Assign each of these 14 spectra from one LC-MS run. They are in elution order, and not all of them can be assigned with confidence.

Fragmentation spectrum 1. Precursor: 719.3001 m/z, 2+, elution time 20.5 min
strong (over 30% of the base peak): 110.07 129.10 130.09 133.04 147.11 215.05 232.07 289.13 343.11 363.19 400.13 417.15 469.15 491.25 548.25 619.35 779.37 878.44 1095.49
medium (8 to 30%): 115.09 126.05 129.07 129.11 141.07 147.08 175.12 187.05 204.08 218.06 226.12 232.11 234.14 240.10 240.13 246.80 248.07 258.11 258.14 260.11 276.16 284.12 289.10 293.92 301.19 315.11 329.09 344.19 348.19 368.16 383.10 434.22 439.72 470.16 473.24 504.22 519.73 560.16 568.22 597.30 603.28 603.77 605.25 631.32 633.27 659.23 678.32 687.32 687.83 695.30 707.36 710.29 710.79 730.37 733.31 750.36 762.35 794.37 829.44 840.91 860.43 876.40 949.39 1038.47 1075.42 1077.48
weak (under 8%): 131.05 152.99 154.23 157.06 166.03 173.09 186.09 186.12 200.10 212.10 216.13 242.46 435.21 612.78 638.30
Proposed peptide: C[Pyro-carbamidomethyl]AQGC[Carbamidomethyl]VC[Carbamidomethyl]KGASEK
Chance of being right: 0.75
Competing matches: another sequence or form - 0.25
Interpreted peaks:
* 129.10 = y1-H2O
* 779.37 = y7
* 343.11 = b3
* 147.11 = y1
* 400.13 = b4
* 491.25 = y5
* 1095.49 = y10
* 878.44 = y8
* 215.05 = b2
* 130.09 = y1-NH3
* 619.35 = y6
* 548.25 = y10^2
* 133.04 = imm C(cam)
* 289.13 = int. C[Carbamidomethyl]K
* 363.19 = y3
* 187.05 = a2
* 129.07 = int. GA
* 1038.47 = y9
* 258.14 = y2-H2O
* 710.79 = parent-NH3^2
* 603.77 = y11-NH3^2
* 276.16 = y2
* 218.06 = int. GC[Carbamidomethyl]
* 710.29 = parent-H2O^2
* 473.24 = y5-H2O
* 560.16 = b5
* 1075.42 = b10
* 434.22 = y4
* 603.28 = y11-H2O^2
* 762.35 = y7-NH3
* 315.11 = a3
* 439.72 = y8^2
* 659.23 = b6
* 860.43 = y8-H2O
* 1077.48 = y10-H2O
* 519.73 = y9^2
* 383.10 = b4-NH3
* 260.11 = int. C[Carbamidomethyl]V
* 232.11 = int. C[Carbamidomethyl]V-CO
* 344.19 = int. KGAS
* 186.09 = int. QG
* 200.10 = int. AQ

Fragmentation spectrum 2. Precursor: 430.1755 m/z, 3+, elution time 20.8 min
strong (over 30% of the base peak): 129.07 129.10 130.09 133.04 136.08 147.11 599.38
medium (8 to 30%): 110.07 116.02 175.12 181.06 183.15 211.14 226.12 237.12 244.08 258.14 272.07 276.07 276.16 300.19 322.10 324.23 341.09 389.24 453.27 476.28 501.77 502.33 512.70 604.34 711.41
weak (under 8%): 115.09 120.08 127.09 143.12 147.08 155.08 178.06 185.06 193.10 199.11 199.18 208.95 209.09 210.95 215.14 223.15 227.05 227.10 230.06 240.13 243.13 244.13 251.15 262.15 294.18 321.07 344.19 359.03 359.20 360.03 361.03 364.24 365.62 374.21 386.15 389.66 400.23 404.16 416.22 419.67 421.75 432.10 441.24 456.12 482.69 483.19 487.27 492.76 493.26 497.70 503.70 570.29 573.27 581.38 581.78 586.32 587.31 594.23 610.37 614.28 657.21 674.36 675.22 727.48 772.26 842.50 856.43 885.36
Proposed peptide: TYGEPESAGPSR with a calcium ion in place of two protons (+37.947 Da); the site is not settled
Chance of being right: 0.40
Competing matches: another sequence or form - 0.60
Interpreted peaks:
* 136.08 = imm Y
* 175.12 = y1
* 237.12 = a2
* 512.70 = y10^2
* 416.22 = y4
* 419.67 = y8^2
* 359.20 = y3
* 503.70 = y10-H2O^2
* 487.27 = y5
* 594.23 = y11^2
* 262.15 = y2

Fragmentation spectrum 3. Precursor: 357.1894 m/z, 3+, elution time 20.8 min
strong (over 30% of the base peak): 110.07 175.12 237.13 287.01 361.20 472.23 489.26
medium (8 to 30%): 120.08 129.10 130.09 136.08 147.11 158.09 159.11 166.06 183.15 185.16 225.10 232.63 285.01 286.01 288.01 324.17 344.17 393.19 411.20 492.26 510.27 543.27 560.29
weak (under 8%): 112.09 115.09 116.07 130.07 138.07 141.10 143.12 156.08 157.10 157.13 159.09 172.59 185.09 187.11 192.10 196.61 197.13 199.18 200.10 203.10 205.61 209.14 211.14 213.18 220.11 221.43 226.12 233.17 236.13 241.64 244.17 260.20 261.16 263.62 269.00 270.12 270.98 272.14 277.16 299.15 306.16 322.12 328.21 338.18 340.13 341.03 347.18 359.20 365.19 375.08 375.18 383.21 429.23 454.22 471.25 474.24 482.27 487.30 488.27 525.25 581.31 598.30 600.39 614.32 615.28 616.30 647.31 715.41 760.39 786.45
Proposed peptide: VHSSVAQWR
Chance of being right: 0.99
Competing matches: n/a
Formula: C47H72N16O13 | Calculated monoisotopic mass: 1068.5465 Da | Bond coverage: 7 of 8 | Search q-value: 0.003 | Cleavage: one end was not made by the enzyme
Interpreted peaks:
* 110.07 = imm H
* 175.12 = y1
* 237.13 = b2
* 361.20 = y2
* 489.26 = y3
* 472.23 = y3-NH3
* 393.19 = b4-H2O
* 159.11 = int. SV-CO
* 560.29 = y4
* 492.26 = b5-H2O
* 411.20 = b4
* 158.09 = y1-NH3
* 543.27 = y4-NH3
* 324.17 = b3
* 510.27 = b5
* 344.17 = y2-NH3
* 225.10 = int. HS
* 159.09 = imm W
* 471.25 = y3-H2O
* 112.09 = imm R-NH3
* 209.14 = a2
* 172.59 = y2-NH3^2
* 272.14 = y4-NH3^2
* 200.10 = int. AQ
* 482.27 = a5
* 383.21 = a4
* 365.19 = y6-NH3^2
* 581.31 = b6
* 187.11 = int. SV
* 306.16 = b3-H2O

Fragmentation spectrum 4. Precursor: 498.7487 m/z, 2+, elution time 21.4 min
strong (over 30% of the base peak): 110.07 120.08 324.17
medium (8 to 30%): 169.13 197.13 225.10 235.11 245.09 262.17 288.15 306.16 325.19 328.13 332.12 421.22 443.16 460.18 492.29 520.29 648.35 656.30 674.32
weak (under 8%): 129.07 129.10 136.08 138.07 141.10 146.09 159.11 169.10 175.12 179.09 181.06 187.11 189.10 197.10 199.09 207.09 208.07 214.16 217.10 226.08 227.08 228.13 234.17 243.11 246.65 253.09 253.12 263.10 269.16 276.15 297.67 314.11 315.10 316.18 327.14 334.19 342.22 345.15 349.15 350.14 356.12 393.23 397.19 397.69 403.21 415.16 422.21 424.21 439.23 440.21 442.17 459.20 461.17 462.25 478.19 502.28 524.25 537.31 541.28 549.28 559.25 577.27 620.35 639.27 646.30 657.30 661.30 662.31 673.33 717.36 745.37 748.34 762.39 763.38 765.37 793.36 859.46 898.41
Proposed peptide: VSHPVQNFS[Dehydrated]
Chance of being right: 0.90
Competing matches: n/a
Formula: C45H65N13O13 | Calculated monoisotopic mass: 995.4825 Da | Bond coverage: 6 of 8 | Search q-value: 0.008
Interpreted peaks:
* 110.07 = imm H
* 120.08 = imm F
* 324.17 = b3
* 306.16 = b3-H2O
* 225.10 = int. SH
* 169.13 = int. PV-CO
* 325.19 = int. PVQ
* 520.29 = b5
* 197.13 = int. PV
* 656.30 = y6-NH3
* 460.18 = y4-NH3
* 332.12 = y3-NH3
* 648.35 = b6
* 421.22 = b4
* 492.29 = a5
* 197.10 = int. SH-CO
* 745.37 = b7-NH3
* 159.11 = a2
* 217.10 = y2-H2O
* 393.23 = a4
* 334.19 = int. HPV
* 673.33 = y6
* 439.23 = int. PVQN
* 559.25 = y5-NH3
* 349.15 = y3
* 207.09 = int. SH-H2O
* 187.11 = b2
* 228.13 = int. VQ
* 762.39 = b7
* 440.21 = y8-H2O^2
* 243.11 = int. QN
* 793.36 = y7-NH3
* 459.20 = y4-H2O
* 462.25 = int. HPVQ
* 403.21 = b4-H2O
* 169.10 = b2-H2O
* 502.28 = b5-H2O
* 620.35 = a6

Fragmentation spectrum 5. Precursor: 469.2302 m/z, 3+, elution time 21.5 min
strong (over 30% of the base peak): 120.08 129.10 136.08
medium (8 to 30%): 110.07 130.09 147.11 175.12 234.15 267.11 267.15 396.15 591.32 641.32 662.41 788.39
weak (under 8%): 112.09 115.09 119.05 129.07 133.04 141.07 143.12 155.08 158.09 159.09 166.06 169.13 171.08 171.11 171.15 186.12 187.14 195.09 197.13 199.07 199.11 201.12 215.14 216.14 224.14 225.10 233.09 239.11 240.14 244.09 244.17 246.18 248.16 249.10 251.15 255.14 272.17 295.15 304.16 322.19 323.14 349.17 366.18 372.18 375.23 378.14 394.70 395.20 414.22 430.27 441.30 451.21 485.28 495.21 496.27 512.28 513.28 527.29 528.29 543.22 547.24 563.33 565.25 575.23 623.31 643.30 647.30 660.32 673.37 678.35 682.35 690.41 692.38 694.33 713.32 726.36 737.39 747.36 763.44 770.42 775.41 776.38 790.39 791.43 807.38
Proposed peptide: KQDLS[Dehydrated]SSLTDDSK
Chance of being right: 0.30
Competing matches: KQDLSS[Dehydrated]SLTDDSK - 0.30; KQDLSSS[Dehydrated]LTDDSK - 0.15; KQDLSSSLTD[Dehydrated]DSK - 0.05; another sequence or form - 0.20
The fragments leave the site open.
Interpreted peaks under the best match:
* 120.08 = b2-H2O^2
* 129.10 = y1-H2O
* 147.11 = y1
* 130.09 = y1-NH3
* 641.32 = b6
* 234.15 = y2
* 660.32 = y6-H2O
* 565.25 = y5
* 623.31 = b6-H2O
* 372.18 = b3
* 349.17 = y3
* 485.28 = b4
* 547.24 = y5-H2O
* 244.09 = int. S[Dehydrated]SS
* 747.36 = y7-H2O
* 240.14 = b2-NH3
* 216.14 = y2-H2O

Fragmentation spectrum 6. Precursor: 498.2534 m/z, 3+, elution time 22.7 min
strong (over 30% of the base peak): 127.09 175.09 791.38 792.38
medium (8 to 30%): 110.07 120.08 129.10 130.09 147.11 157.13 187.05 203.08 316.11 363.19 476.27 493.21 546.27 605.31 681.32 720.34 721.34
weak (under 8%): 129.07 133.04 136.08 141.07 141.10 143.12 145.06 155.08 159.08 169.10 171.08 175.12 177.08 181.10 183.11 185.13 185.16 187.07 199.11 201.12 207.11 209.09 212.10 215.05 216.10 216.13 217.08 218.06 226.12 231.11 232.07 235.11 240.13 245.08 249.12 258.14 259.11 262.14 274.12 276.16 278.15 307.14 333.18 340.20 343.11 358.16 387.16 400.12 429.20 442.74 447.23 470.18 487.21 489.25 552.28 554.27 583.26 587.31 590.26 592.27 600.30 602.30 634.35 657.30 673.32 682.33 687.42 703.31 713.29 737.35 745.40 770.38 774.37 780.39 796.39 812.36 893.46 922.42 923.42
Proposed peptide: KQN[Deamidated]DIPNKFEMK
Chance of being right: 0.40
Competing matches: KQ[Deamidated]NDIPNKFEMK - 0.35; another sequence or form - 0.25
The fragments leave the site open.
Interpreted peaks under the best match:
* 129.10 = y1-H2O
* 147.11 = y1
* 130.09 = y1-NH3
* 120.08 = b2-H2O^2
* 278.15 = y2
* 552.28 = y9-H2O^2
* 600.30 = b5
* 240.13 = b2-NH3
* 487.21 = b4
* 893.46 = y7
* 235.11 = b4-H2O^2
* 554.27 = y4
* 333.18 = y5-NH3^2
* 470.18 = b4-NH3
* 796.39 = y6
* 447.23 = y7^2
* 583.26 = b5-NH3

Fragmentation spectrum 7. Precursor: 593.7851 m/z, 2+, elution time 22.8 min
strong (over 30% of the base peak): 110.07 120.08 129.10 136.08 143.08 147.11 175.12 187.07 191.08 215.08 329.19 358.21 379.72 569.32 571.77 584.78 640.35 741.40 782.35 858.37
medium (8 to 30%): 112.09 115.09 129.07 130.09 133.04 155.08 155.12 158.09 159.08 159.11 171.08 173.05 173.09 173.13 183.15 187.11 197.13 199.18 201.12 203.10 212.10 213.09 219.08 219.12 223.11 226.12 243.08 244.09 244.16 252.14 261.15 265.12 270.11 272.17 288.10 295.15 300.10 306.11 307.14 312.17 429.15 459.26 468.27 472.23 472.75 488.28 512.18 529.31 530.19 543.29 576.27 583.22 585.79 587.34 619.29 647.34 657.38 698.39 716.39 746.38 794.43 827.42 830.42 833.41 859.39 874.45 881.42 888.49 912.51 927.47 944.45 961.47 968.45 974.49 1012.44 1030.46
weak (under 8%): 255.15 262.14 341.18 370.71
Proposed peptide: C[Pyro-carbamidomethyl]VGETATRPGR
Chance of being right: 0.75
Competing matches: another sequence or form - 0.25
Interpreted peaks:
* 329.19 = y3
* 175.12 = y1
* 379.72 = y7^2
* 640.35 = y6-NH3
* 741.40 = y7-NH3
* 569.32 = y5-NH3
* 215.08 = a2
* 584.78 = parent-H2O^2
* 858.37 = b8
* 112.09 = imm R-NH3
* 312.17 = y3-NH3
* 300.10 = b3
* 530.19 = b5
* 472.75 = y9^2
* 512.18 = b5-H2O
* 927.47 = y9-NH3
* 1012.44 = b10
* 243.08 = b2
* 468.27 = y4-NH3
* 158.09 = y1-NH3
* 583.22 = b6-H2O
* 429.15 = b4
* 657.38 = y6
* 370.71 = y7-H2O^2

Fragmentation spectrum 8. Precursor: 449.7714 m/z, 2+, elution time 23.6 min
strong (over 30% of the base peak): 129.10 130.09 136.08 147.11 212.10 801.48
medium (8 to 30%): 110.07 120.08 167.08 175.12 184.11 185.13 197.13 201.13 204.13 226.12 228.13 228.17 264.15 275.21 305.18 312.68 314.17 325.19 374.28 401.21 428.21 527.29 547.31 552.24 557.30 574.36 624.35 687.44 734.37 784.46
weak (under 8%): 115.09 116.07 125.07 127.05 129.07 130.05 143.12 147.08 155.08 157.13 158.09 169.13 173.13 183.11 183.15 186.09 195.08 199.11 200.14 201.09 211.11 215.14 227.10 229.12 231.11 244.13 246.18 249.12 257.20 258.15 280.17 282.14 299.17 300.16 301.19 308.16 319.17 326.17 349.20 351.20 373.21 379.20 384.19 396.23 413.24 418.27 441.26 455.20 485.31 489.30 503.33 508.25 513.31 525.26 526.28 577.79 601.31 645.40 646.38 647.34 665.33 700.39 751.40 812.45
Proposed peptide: PNLAEVKK
Chance of being right: 0.99
Competing matches: n/a
Formula: C40H71N11O12 | Calculated monoisotopic mass: 897.5284 Da | Bond coverage: 7 of 7 | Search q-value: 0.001 | Cleavage: one end was not made by the enzyme
Interpreted peaks:
* 129.10 = y1-H2O
* 212.10 = b2
* 147.11 = y1
* 801.48 = y7
* 130.09 = y1-NH3
* 275.21 = y2
* 574.36 = y5
* 687.44 = y6
* 325.19 = b3
* 184.11 = a2
* 428.21 = int. NLAE
* 374.28 = y3
* 314.17 = int. LAE
* 624.35 = b6
* 784.46 = y7-NH3
* 525.26 = b5
* 299.17 = int. NLA
* 257.20 = y2-H2O
* 396.23 = b4
* 503.33 = y4
* 308.16 = b3-NH3
* 300.16 = int. AEV
* 508.25 = b5-NH3
* 282.14 = int. AEV-H2O
* 195.08 = b2-NH3
* 441.26 = parent-NH3^2
* 485.31 = y4-H2O
* 413.24 = int. LAEV
* 379.20 = b4-NH3

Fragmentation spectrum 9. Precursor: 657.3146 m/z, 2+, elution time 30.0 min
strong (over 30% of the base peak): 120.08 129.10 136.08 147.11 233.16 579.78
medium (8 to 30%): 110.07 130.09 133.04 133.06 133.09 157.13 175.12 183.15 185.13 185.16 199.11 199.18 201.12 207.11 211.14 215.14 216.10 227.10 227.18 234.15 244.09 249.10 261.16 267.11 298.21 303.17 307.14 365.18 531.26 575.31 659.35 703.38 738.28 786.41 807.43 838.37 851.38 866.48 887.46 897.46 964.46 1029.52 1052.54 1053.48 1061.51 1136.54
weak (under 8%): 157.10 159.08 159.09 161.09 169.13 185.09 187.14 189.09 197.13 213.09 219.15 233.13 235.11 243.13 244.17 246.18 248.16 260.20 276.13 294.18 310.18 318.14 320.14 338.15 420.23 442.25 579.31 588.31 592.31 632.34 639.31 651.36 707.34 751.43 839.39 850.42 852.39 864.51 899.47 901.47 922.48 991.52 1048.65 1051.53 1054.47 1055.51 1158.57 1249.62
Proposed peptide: IFSQMN[Deamidated]NIMSK
Chance of being right: 0.90
Competing matches: IFSQMNN[Deamidated]IMSK - 0.05
The fragments leave the site open.
Formula: C56H92N14O18S2 | Calculated monoisotopic mass: 1312.6155 Da | Bond coverage: 7 of 10 | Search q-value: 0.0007
Interpreted peaks under the best match:
* 120.08 = imm F
* 129.10 = y1-H2O
* 147.11 = y1
* 233.16 = a2
* 130.09 = y1-NH3
* 1053.48 = y9
* 261.16 = b2
* 838.37 = y7
* 234.15 = y2
* 365.18 = y3
* 707.34 = y6
* 592.31 = y5

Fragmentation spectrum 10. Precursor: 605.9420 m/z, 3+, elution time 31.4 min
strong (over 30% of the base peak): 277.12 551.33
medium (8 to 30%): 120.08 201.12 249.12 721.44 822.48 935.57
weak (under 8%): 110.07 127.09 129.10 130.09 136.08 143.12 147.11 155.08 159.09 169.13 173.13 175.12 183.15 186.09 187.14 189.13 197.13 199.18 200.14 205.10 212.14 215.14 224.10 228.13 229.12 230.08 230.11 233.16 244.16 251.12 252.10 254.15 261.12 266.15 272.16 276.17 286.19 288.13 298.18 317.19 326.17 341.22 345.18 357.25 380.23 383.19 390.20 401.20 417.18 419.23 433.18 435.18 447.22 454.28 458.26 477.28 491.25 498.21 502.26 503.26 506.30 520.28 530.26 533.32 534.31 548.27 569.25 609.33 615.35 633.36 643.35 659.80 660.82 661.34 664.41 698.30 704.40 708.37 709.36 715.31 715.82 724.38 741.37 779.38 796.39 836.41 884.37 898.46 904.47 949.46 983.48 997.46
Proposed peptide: N[Deamidated]GPVEPSHLWEAYC[Carbamidomethyl]R
Chance of being right: 0.75
Competing matches: another sequence or form - 0.25
Interpreted peaks:
* 884.37 = y6
* 110.07 = imm H
* 175.12 = y1
* 715.31 = y11-H2O^2
* 997.46 = y7
* 136.08 = imm Y
* 698.30 = y5
* 659.80 = b12^2
* 569.25 = y4
* 252.10 = b3-H2O
* 159.09 = imm W
* 498.21 = b5

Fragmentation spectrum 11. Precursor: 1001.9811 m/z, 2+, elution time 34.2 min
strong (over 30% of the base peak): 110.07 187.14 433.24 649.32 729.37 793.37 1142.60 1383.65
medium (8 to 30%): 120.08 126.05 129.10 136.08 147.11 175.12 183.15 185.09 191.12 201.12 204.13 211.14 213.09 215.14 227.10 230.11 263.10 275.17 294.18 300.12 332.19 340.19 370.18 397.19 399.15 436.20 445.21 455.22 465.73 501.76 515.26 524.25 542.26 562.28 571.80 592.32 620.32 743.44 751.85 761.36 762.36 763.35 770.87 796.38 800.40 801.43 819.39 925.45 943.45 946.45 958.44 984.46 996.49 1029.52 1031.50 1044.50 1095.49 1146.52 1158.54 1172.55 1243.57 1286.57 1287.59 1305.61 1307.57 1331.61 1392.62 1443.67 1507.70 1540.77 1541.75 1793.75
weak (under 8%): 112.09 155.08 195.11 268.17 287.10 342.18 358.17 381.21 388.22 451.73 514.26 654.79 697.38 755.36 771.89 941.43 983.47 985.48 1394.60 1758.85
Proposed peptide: C[Pyro-carbamidomethyl]LLIHPNPESALNEEAGR
Chance of being right: 0.40
Competing matches: another sequence or form - 0.60
Interpreted peaks:
* 1383.65 = y13
* 110.07 = imm H
* 620.32 = b5
* 1172.55 = y11
* 175.12 = y1
* 370.18 = b3
* 946.45 = y9
* 751.85 = y14-H2O^2
* 1286.57 = y12
* 342.18 = a3
* 112.09 = imm R-NH3

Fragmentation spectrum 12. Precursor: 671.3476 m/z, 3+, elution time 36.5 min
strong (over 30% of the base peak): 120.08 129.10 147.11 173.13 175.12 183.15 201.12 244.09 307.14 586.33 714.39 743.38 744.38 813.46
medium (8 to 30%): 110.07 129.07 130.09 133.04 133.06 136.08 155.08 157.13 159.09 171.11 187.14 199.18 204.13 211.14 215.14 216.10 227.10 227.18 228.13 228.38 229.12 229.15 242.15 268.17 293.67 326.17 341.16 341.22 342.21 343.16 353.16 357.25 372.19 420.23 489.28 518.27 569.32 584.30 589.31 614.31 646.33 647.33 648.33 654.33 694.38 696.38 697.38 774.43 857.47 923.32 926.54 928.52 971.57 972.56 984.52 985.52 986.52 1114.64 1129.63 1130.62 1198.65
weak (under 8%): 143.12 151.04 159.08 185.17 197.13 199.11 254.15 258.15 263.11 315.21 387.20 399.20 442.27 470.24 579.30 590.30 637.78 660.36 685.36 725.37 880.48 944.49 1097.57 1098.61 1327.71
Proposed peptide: none found

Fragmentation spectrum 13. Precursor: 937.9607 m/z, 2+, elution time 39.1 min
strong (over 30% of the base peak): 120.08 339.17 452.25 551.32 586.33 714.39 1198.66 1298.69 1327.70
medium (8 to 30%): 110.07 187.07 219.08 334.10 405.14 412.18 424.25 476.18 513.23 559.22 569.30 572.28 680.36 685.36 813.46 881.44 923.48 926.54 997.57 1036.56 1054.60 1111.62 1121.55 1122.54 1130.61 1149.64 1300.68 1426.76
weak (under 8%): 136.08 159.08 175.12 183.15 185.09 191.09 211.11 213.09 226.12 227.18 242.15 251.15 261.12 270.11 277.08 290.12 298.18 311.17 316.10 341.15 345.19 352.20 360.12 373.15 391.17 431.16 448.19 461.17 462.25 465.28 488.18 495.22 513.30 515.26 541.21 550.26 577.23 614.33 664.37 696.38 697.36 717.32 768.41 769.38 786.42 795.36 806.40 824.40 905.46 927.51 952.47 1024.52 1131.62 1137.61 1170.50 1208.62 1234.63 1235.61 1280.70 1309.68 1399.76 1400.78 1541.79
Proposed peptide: GEM[Oxidation]AATPAGFAQLTHLLM
Chance of being right: 0.80
Competing matches: another sequence or form - 0.20
Interpreted peaks:
* 1298.69 = y12
* 120.08 = imm F
* 334.10 = b3
* 405.14 = b4
* 110.07 = imm H
* 187.07 = b2
* 476.18 = b5
* 559.22 = b6-H2O
* 1130.61 = y10
* 448.19 = a5
* 577.23 = b6
* 270.11 = b3-CH4SO
* 1399.76 = y13
* 159.08 = a2
* 1280.70 = y12-H2O
* 614.33 = y5
* 316.10 = b3-H2O
* 341.15 = b4-CH4SO
* 1541.79 = y15

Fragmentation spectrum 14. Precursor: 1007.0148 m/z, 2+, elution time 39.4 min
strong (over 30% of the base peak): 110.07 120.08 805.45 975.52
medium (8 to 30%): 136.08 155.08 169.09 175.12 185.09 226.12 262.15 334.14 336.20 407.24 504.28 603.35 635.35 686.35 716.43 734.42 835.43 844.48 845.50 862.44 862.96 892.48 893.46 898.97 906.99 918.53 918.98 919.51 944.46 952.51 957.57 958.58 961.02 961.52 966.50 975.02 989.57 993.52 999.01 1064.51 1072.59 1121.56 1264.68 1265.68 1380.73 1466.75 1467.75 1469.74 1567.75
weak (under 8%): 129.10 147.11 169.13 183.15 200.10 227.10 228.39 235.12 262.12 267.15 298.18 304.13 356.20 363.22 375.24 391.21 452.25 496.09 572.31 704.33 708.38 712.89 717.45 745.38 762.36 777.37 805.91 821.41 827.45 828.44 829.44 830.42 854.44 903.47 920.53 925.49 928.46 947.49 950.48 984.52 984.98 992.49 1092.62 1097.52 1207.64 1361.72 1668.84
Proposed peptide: KYDPELSSRQFGVELSR at M+2
Chance of being right: 0.75
Competing matches: another sequence or form - 0.25
Interpreted peaks:
* 120.08 = imm F
* 504.28 = y4
* 1265.68 = y11
* 175.12 = y1
* 262.15 = y2
* 603.35 = y5
* 918.98 = b16^2
* 136.08 = imm Y
* 1361.72 = y12-NH3
* 375.24 = y3
* 745.38 = b13-H2O^2

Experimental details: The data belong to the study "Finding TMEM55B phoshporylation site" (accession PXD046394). The sample is from Homo sapiens. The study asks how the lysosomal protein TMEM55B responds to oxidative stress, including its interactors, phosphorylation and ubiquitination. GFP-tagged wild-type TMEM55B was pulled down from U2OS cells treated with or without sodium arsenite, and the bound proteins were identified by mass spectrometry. Sample conditions: strain: U2OS; material: cells; genotype: TMEM55B wild type-GFP expression (adenovirus); extract: GFP pull-down, gel band, chymotrypsin digest. Acquired on Orbitrap Fusion Lumos with HCD.